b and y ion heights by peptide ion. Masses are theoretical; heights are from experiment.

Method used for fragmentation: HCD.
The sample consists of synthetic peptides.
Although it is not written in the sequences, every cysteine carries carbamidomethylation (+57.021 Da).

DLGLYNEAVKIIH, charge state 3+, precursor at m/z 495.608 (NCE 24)
• 156.077 ; intensité 13 (y1)
• 229.118 ; intensité 18 (b2)
• 269.161 ; intensité 2 (y2)
• 286.140 ; intensité 11 (b3)
• 382.245 ; intensité 1 (y3)
• 399.224 ; intensité 2 (b4)
• 462.269 ; intensité 6 (y8++)
• 510.340 ; intensité 3 (y4)
• 543.801 ; intensité 32 (y9++)
• 600.343 ; intensité 9 (y10++)
• 609.408 ; intensité 2 (y5)
• 628.854 ; intensité 100 (y11++)
• 680.445 ; intensité 3 (y6)
• 809.488 ; intensité 2 (y7)
• 923.531 ; intensité 2 (y8)

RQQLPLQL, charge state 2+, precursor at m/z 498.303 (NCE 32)
• 132.102 ; intensité 10 (y1)
• 260.160 ; intensité 9 (y2)
• 263.658 ; intensité 19 (b4++)
• 285.167 ; intensité 3 (b2)
• 312.185 ; intensité 19 (b5++)
• 413.226 ; intensité 32 (b3)
• 470.297 ; intensité 9 (y4)
• 526.310 ; intensité 100 (b4)
• 623.362 ; intensité 3 (b5)
• 736.446 ; intensité 67 (b6)
• 864.505 ; intensité 14 (b7)

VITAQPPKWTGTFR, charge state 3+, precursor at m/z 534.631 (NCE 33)
• 175.119 ; intensité 3 (y1)
• 213.160 ; intensité 15 (b2)
• 314.207 ; intensité 1 (b3)
• 448.243 ; intensité 3 (y7++)
• 480.257 ; intensité 4 (y4)
• 496.769 ; intensité 11 (y8++)
• 545.296 ; intensité 100 (y9++)
• 581.304 ; intensité 8 (y5)
• 609.325 ; intensité 2 (y10++)
• 644.844 ; intensité 3 (y11++)
• 695.367 ; intensité 41 (y12++)
• 751.909 ; intensité 6 (y13++)
• 767.383 ; intensité 11 (y6)
• 895.478 ; intensité 3 (y7)
• 992.531 ; intensité 16 (y8)
• 1089.584 ; intensité 37 (y9)

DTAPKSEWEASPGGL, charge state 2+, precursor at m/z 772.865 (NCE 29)
• 132.102 ; intensité 3 (y1)
• 189.123 ; intensité 3 (y2)
• 217.082 ; intensité 3 (b2)
• 246.145 ; intensité 5 (y3)
• 343.198 ; intensité 100 (y4)
• 430.230 ; intensité 14 (y5)
• 513.267 ; intensité 2 (b5)
• 522.735 ; intensité 2 (b9++)
• 600.299 ; intensité 3 (b6)
• 629.309 ; intensité 3 (y12++)
• 729.341 ; intensité 4 (b7)
• 816.389 ; intensité 1 (y8)
• 915.421 ; intensité 24 (b8)
• 1044.463 ; intensité 3 (b9)
• 1115.500 ; intensité 3 (b10)
• 1202.532 ; intensité 11 (b11)
• 1257.611 ; intensité 1 (y12)

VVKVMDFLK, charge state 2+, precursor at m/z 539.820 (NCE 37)
• 147.113 ; intensité 67 (y1)
• 199.144 ; intensité 22 (b2)
• 260.197 ; intensité 24 (y2)
• 279.178 ; intensité 3 (b5++)
• 327.239 ; intensité 7 (b3)
• 407.265 ; intensité 34 (y3)
• 426.307 ; intensité 11 (b4)
• 440.752 ; intensité 35 (y7++)
• 490.286 ; intensité 5 (y8++)
• 522.292 ; intensité 26 (y4)
• 557.348 ; intensité 3 (b5)
• 653.333 ; intensité 69 (y5)
• 672.375 ; intensité 5 (b6)
• 752.401 ; intensité 100 (y6)
• 819.443 ; intensité 4 (b7)
• 880.496 ; intensité 78 (y7)
• 932.527 ; intensité 2 (b8)
• 979.565 ; intensité 10 (y8)

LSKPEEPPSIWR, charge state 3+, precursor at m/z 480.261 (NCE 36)
• 175.119 ; intensité 25 (y1)
• 201.123 ; intensité 4 (b2)
• 329.687 ; intensité 16 (y5++)
• 361.198 ; intensité 11 (y2)
• 378.214 ; intensité 18 (y6++)
• 391.208 ; intensité 1 (b7++)
• 474.282 ; intensité 10 (y3)
• 555.314 ; intensité 2 (b5)
• 555.783 ; intensité 3 (y9++)
• 561.314 ; intensité 36 (y4)
• 619.830 ; intensité 2 (y10++)
• 658.367 ; intensité 100 (y5)
• 684.356 ; intensité 10 (b6)
• 755.420 ; intensité 33 (y6)
• 781.409 ; intensité 2 (b7)
• 884.462 ; intensité 6 (y7)
• 1013.505 ; intensité 4 (y8)
• 1110.558 ; intensité 11 (y9)

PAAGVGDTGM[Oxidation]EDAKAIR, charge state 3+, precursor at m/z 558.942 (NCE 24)
• 169.097 ; intensité 32 (b2)
• 175.119 ; intensité 3 (y1)
• 240.134 ; intensité 15 (b3)
• 279.690 ; intensité 6 (y5++)
• 297.156 ; intensité 10 (b4)
• 337.203 ; intensité 1 (y6++)
• 359.240 ; intensité 3 (y3)
• 396.224 ; intensité 17 (b5)
• 453.246 ; intensité 1 (b6)
• 475.242 ; intensité 2 (y8++)
• 487.335 ; intensité 2 (y4)
• 503.753 ; intensité 3 (y9++)
• 554.277 ; intensité 28 (y10++)
• 568.273 ; intensité 7 (b7)
• 611.790 ; intensité 7 (y11++)
• 640.301 ; intensité 76 (y12++)
• 673.399 ; intensité 2 (y6)
• 689.835 ; intensité 15 (y13++)
• 694.312 ; intensité 1 (b15++)
• 718.346 ; intensité 44 (y14++)
• 726.342 ; intensité 2 (b9)
• 750.854 ; intensité 2 (b16++)
• 753.865 ; intensité 100 (y15++)
• 789.383 ; intensité 36 (y16++)
• 802.442 ; intensité 2 (y7)
• 1006.499 ; intensité 1 (y9)
• 1107.546 ; intensité 1 (y10)
• 1117.447 ; intensité 2 (b12)